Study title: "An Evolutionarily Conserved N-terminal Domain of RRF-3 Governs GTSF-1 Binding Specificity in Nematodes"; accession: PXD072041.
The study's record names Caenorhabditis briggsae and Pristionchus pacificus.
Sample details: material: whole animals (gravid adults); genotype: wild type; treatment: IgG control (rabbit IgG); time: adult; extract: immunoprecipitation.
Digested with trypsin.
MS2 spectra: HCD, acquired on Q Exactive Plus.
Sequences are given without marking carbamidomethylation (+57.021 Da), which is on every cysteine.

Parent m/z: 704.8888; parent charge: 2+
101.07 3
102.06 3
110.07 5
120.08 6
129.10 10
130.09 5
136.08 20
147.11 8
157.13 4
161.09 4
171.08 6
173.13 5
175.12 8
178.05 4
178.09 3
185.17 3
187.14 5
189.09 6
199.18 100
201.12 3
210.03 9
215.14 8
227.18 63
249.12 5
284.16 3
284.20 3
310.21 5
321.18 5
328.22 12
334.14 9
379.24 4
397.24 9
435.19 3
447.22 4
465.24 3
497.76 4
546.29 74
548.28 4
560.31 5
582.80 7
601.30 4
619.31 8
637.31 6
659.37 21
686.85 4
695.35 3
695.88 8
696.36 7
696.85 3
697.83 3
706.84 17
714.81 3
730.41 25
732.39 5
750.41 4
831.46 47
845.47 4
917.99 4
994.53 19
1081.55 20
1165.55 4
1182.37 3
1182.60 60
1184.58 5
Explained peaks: 199.18 [a2] | 546.29 [y5] | 227.18 [b2] | 1182.60 [y11] | 831.46 [y8] | 730.41 [y7] | 659.37 [y6] | 1081.55 [y10] | 136.08 [imm Y] | 994.53 [y9] | 328.22 [b3] | 129.10 [y1-18] | 397.24 [b4-18] | 147.11 [y1] | 695.88 [p-18^2] | 215.14 [internal-IT] | 582.80 [y11-18^2] | 189.09 [internal-TS] | 171.08 [internal-TS-18] | 732.39 [b7-18] | 321.18 [y3] | 187.14 [internal-IT-28] | 310.21 [b3-18] | 560.31 [b5-18] | 130.09 [y1-17] | 750.41 [b7] | 161.09 [internal-TS-28] | 497.76 [y9^2] | 465.24 [internal-ITSY] | 101.07 [imm Q]
Sequence: LITSYTALPQSSK
Reliability: 0.75
Runners-up: IITSYTALPQSSK (confidence 0.25)
Observed mass: 1407.763 Da